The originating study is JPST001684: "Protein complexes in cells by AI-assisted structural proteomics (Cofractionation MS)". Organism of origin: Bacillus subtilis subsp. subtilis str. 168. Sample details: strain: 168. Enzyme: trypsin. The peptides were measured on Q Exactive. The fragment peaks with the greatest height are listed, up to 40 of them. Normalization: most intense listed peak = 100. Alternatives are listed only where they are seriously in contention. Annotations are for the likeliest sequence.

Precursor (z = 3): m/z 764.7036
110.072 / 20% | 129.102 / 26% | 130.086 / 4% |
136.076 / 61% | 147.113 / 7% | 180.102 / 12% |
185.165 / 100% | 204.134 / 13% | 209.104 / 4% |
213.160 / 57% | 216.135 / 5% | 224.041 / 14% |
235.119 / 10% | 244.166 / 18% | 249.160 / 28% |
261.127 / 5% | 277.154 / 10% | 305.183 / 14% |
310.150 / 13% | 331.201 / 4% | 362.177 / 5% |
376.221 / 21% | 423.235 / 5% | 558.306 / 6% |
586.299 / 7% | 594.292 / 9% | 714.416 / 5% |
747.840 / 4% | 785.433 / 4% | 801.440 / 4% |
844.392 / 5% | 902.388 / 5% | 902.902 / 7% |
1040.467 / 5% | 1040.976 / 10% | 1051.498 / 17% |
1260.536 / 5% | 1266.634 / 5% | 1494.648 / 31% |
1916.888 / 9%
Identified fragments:
147.113: y1 +K
204.134: y2 +G
305.183: y3 +T
594.292: y6 +SMA
844.392: y8 +SY
1260.536: y12
1494.648: y14 +PH
747.840: y14 2+
902.388: y17 2+ +TAH
1040.467: y19 2+ +YI
213.160: b2 +VL
376.221: b3 +Y
1916.888: b17
129.102: y1-H2O
130.086: y1-NH3
180.102: y4-NH3 2+
185.165: a2
209.104: int(AH)
235.119: int(HP)
249.160: int(LY-CO)
277.154: int(LY)
310.150: int(TAH)
423.235: int(ITAH)
110.072: imm(H)
136.076: imm(Y)
1040.976: y19 2+ iso1
Peptide: VLYITAHPHDEATSYSMATGK (99%)
Calculated monoisotopic mass: 2291.0892 Da | Mass error: -0.1 ppm | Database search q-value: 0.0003 | Order not fixed by the main ion series: V1-L2, T5-H7, P8-H9, D10-T13, S14-Y15, S16-M17